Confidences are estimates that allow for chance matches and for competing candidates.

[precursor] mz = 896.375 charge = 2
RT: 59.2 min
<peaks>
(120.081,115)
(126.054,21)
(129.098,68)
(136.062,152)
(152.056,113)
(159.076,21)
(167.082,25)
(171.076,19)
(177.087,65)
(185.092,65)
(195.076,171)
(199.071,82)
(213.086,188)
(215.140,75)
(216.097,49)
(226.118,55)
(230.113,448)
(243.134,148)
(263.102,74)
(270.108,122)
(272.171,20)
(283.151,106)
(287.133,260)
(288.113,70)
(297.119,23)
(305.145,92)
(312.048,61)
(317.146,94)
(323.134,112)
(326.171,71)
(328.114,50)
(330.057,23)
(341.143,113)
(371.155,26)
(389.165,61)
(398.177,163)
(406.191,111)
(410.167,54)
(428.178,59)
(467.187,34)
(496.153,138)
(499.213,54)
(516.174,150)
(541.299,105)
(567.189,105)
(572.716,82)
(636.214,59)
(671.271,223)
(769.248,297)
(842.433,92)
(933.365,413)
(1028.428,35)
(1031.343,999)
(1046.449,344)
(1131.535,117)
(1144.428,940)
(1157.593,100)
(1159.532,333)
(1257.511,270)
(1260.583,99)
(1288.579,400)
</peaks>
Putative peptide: RGS[Phospho]DASDFDLLETQSA
Probability correct: 0.99
Could also be: none close
Calculated mass: 1790.7360 Da
Intensity explained: 74%
Cleavages seen: 9 of 15
Protein match: Microtubule-actin cross-linking factor 1, isoforms 6/7 (MACF1, O94854)
Residues: 3455-3470
Precursor neutral mass: 1790.735 Da
Specificity: one end was not made by the enzyme
Stretches of unproven order: R1-D4, S6-D7, F8-D9, S15-A16
Explained peaks: 120.08: imm. F, 159.08: y2-H2O, 177.09: y2, 215.14: int. LE-CO, 216.10: int. QS, 230.11: int. TQ, 243.13: int. LE, 263.10: int. DF, 283.15: b3-H3PO4, 287.13: y3-H2O, 305.15: y3, 317.15: int. TQS, 389.17: y4-NH3, 398.18: b4-H3PO4, 406.19: y4, 467.19: b9-H3PO4²⁺, 496.15: b4, 516.17: b9²⁺, 567.19: b5, 572.72: b10²⁺, 636.21: b6-H2O, 671.27: b7-H3PO4, 769.25: b7, 933.37: b9-H3PO4, 1031.34: b9, 1046.45: b10-H3PO4, 1144.43: b10, 1159.53: b11-H3PO4, 1257.51: b11, 1288.58: b12-H3PO4

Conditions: In terms of species, the sample is from Homo sapiens. Conditions of this sample: material: cancer cell line. The digestion used trypsin. Measured on Q Exactive Plus.